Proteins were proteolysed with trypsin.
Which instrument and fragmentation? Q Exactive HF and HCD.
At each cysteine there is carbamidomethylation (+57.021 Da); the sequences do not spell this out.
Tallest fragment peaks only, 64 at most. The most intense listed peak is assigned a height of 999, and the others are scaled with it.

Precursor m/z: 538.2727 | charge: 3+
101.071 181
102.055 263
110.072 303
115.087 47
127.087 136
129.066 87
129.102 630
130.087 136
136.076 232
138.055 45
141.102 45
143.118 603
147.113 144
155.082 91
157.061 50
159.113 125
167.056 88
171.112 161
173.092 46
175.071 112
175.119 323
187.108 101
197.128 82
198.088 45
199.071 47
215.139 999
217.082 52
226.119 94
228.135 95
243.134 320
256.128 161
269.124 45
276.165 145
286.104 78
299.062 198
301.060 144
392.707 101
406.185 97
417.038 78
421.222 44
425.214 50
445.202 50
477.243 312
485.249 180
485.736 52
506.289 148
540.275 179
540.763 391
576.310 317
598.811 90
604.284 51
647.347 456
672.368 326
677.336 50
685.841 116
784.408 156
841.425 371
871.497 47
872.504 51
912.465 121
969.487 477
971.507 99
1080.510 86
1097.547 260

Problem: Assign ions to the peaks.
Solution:
a2 215.14
int(AV-CO) 143.12
y10 969.49
y6 647.35
y11-NH3++ 540.76
y8 841.43
y1 175.12
b2 243.13
y5 576.31
y4 477.24
imm. H 110.07
imm. E 102.06
y11 1097.55
imm. Q 101.07
y10++ 485.25
y11-H2O++ 540.28
int(AV) 171.11
y7 784.41
y2 276.17
int(SV-CO) 159.11
y9 912.47
y14++ 685.84
int(SS) 175.07
int(SV) 187.11
y7++ 392.71
int(VQ) 228.14
y12++ 598.81
int(GA) 129.07
y11-NH3 1080.51
int(ES) 217.08
int(SS-H2O) 157.06
y14-NH3++ 677.34
int(ES-H2O) 199.07
y8++ 421.22

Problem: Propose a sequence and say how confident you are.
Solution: LESSVQGAGHAVSNTR
Posterior probability: 0.99
Also possible: nothing close

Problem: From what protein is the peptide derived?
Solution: Peptidase M16C associated domain-containing protein (PHATRDRAFT_232, B7FSD7), residues 680 to 695.

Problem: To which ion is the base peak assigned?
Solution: It is a2 at m/z 215.139: the first 2 residues (LE), charge 1+, minus CO.

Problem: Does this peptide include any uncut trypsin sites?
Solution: None.

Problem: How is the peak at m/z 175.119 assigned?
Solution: Ion y1 is the peak at m/z 175.119: the last residue (R), charge 1+.